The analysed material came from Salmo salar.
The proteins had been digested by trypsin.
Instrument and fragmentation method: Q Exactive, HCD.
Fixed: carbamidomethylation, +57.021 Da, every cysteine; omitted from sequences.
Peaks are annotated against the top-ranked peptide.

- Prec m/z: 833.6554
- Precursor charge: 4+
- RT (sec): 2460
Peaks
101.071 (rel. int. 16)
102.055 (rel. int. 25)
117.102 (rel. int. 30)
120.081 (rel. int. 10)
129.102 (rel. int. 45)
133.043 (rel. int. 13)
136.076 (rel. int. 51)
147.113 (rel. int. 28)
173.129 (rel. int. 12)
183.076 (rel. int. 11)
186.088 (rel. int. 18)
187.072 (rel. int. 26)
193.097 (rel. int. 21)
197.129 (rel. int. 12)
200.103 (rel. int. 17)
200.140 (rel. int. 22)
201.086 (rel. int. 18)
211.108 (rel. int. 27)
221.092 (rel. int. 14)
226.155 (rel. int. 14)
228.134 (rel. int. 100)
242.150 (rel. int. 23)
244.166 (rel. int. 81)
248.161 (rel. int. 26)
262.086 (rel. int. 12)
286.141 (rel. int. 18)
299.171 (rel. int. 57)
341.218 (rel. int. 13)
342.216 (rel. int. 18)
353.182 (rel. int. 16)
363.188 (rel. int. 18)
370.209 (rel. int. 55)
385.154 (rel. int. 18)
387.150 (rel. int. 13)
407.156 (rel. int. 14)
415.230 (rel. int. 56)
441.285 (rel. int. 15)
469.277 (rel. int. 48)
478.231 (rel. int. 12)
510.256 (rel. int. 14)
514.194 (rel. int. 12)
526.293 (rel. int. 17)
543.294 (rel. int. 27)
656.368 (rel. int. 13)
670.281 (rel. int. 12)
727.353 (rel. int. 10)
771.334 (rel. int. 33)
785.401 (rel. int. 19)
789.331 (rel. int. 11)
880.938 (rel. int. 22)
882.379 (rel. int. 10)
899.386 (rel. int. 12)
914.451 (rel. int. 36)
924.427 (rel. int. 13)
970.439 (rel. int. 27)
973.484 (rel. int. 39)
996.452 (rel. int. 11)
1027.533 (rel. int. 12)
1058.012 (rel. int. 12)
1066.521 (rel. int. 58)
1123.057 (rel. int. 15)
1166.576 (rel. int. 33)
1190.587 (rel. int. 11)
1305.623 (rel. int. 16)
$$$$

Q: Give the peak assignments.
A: immonium Q at 101.07 | immonium E at 102.06 | y1-H2O at 129.10 | immonium Y at 136.08 | y1 at 147.11 | internal-GQ at 186.09 | internal-GE at 187.07 | internal-QA at 200.10 | a2 at 200.14 | b2-NH3 at 211.11 | y2-H2O at 226.16 | b2 at 228.13 | internal-LQ at 242.15 | y2 at 244.17 | b3 at 299.17 | a4 at 342.22 | b4-NH3 at 353.18 | b4 at 370.21 | y4 at 415.23 | a5 at 441.29 | b5 at 469.28 | internal-AKDY at 478.23 | b6 at 526.29 | y5 at 543.29 | y6 at 656.37 | y7 at 785.40 | y16++ at 880.94 | y8 at 914.45 | y18++ at 973.48 | y9 at 1027.53 | y20-NH3++ at 1058.01 | y20++ at 1066.52 | y21++ at 1123.06 | y22++ at 1166.58 | y10 at 1190.59 | y11 at 1305.62

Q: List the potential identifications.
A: VQAAVGPM(+15.99)TESLGEGQGQAAKDYIEELQGNPK - 0.99